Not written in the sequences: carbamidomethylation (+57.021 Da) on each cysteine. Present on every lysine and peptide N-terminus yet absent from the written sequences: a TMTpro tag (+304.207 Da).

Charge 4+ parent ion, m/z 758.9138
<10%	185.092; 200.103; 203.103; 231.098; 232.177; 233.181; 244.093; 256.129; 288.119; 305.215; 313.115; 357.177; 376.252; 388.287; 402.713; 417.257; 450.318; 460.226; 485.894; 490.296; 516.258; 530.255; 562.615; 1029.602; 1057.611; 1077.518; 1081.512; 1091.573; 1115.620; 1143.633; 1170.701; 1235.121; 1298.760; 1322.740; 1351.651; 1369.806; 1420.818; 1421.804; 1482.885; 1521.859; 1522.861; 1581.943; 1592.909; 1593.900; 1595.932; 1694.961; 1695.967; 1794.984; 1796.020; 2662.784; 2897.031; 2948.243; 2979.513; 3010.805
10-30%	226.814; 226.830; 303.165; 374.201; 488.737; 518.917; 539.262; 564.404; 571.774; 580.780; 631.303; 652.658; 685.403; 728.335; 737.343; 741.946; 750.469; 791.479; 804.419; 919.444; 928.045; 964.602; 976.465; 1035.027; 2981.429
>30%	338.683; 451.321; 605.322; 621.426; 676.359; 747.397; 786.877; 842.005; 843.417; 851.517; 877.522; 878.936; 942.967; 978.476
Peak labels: -
Candidate: no confident match

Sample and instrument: Proteins were subjected to digestion with trypsin. Tandem mass spectra were obtained on Orbitrap Fusion Lumos.